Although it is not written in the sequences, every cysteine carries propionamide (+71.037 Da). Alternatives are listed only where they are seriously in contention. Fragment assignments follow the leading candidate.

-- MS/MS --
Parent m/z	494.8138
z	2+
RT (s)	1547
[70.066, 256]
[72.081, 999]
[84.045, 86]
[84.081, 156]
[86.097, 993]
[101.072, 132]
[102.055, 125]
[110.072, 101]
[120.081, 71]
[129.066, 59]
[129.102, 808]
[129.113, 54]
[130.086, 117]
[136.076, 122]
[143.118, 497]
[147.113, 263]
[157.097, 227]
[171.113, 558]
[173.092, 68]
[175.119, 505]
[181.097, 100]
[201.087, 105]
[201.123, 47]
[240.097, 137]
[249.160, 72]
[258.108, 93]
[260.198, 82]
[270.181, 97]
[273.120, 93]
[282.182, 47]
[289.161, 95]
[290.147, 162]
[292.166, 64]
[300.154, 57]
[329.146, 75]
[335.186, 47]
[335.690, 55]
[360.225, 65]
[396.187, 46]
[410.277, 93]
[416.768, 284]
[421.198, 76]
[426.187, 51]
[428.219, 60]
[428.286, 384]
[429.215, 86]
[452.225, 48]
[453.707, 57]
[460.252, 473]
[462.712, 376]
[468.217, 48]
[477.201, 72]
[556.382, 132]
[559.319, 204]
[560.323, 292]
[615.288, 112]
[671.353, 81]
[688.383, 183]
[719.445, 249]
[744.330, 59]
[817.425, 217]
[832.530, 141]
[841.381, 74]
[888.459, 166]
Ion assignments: imm. P at 70.07; imm. V at 72.08; imm. K-NH3 at 84.08; imm. L/I at 86.10; a2 at 129.10; y1-NH3 at 130.09; imm. Y at 136.08; y1 at 147.11; b2 at 157.10; y2 at 260.20; b3 at 270.18; int(PAI) at 282.18; int(YK) at 292.17; y6(2+) at 360.23; y4-H2O at 410.28; y7(2+) at 416.77; y4 at 428.29; y5 at 556.38; y6 at 719.45; y7 at 832.53
Putative peptide: GVIYKPAIK (99%)
PTMs: none; Calculated mass: 987.6117 Da; Error: +1.4 ppm; Share of listed intensity explained: 47%; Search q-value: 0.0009; Source protein: Carbonic anhydrase (CA12, F1MPL2); Protein's organism: Bos taurus

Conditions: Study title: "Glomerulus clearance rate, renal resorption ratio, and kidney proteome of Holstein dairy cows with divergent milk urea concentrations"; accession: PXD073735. Source species: Bos taurus. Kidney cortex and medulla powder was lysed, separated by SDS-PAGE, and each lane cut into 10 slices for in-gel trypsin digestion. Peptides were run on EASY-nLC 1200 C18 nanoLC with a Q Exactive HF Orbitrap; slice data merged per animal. Sample conditions: strain: German Holstein; material: kidney cortex and medulla; medium: total mixed ration, 15% crude protein. The digestion used trypsin. The instrument in this experiment was Q Exactive HF.